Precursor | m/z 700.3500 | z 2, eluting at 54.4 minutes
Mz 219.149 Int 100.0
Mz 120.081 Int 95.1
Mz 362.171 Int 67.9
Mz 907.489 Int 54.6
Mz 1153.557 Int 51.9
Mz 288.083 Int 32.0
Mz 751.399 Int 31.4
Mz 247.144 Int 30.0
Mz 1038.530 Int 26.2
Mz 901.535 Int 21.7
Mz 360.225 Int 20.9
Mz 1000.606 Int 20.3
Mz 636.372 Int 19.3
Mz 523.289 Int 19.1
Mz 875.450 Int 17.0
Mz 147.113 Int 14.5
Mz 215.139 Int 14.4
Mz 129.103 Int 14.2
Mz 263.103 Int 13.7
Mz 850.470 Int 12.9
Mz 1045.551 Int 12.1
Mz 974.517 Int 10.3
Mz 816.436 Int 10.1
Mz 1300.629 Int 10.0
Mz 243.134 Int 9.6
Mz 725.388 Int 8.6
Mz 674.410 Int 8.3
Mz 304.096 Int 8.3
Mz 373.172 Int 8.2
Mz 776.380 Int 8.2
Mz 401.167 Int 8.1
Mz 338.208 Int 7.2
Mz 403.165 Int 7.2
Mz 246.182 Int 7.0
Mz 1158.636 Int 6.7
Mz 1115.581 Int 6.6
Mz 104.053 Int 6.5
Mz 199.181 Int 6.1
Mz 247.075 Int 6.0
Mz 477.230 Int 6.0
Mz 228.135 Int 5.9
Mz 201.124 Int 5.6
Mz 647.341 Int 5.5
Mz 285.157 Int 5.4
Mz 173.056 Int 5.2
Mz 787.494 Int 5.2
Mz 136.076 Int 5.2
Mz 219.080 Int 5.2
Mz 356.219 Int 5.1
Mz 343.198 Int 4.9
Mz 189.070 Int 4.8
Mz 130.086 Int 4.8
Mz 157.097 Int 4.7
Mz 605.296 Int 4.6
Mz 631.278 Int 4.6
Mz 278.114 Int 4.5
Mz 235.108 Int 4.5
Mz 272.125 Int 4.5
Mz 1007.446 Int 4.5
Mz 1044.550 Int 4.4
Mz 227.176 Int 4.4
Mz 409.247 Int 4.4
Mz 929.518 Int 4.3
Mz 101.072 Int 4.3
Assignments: 147.113 y1, 246.182 y2, 360.225 y3, 523.289 y4, 636.372 y5, 751.399 y6, 850.470 y7, 907.489 y8, 1038.530 y9, 1153.557 y10, 1300.629 y11, 247.144 b2, 362.171 b3, 129.103 y1-H2O, 130.086 y1-NH3, 343.198 y3-NH3, 219.149 a2, 157.097 int GV, 189.070 int MG, 219.080 int DM-CO, 235.108 int FD-CO, 247.075 int DM, 263.103 int FD, 272.125 int GVD, 278.114 int YN, 304.096 int DMG, 403.165 int DMGV, 104.053 imm M, 120.081 imm F, 136.076 imm Y
Leading candidate: VFDMGVDLYNVK
Confidence in the match: 99%
Alternative assignments: none found
Monoisotopic mass: 1398.6853 Da | From protein: Arabinose 5-phosphate isomerase (kdsD, A0A6L9JLF3) | Taxon: Photorhabdus laumondii

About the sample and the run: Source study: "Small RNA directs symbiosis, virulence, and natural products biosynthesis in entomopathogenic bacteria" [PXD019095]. Taxonomy: Photorhabdus laumondii. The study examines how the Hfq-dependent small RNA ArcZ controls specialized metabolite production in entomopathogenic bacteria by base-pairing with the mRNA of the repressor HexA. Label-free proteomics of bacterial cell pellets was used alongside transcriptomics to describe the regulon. Digested with trypsin. For these measurements the instrument was Q Exactive.